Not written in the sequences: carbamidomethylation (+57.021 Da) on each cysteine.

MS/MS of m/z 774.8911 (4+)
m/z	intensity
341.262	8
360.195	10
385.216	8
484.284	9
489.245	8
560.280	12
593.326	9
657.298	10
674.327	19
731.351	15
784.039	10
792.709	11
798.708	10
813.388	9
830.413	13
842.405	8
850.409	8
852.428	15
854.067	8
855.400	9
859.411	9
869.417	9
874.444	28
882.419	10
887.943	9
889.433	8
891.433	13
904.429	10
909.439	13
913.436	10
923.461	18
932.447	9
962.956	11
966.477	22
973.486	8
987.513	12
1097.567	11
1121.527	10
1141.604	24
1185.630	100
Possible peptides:
1) VVGIDLGTTNSAVAAM(ox)EGGKPTIVTNAEGQR plus an aluminium ion in place of three protons (+23.958 Da), site not determined, 0.40
Neutral mass: 3095.535 Da
Peak annotations: 1185.630 [y11] | 874.444 [y8] | 674.327 [y6] | 923.461 [y18(2+)] | 852.428 [y16(2+)] | 560.280 [y5] | 987.513 [y9] | 657.298 [y6-17] | 360.195 [y3] | 887.943 [y17(2+)] | 593.326 [y11(2+)] | 489.245 [y4]

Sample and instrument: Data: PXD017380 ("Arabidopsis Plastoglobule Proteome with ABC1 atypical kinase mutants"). This one is from Arabidopsis thaliana. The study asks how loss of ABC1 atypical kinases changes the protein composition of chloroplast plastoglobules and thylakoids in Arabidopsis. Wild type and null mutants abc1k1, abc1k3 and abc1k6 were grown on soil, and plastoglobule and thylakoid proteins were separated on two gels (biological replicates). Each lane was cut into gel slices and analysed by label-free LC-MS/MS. Recorded for this sample: strain: Col-0; time: 2.5 weeks growth; medium: soil, 16 hour photoperiod. Proteins were cut into peptides with trypsin. Instrument = Q Exactive.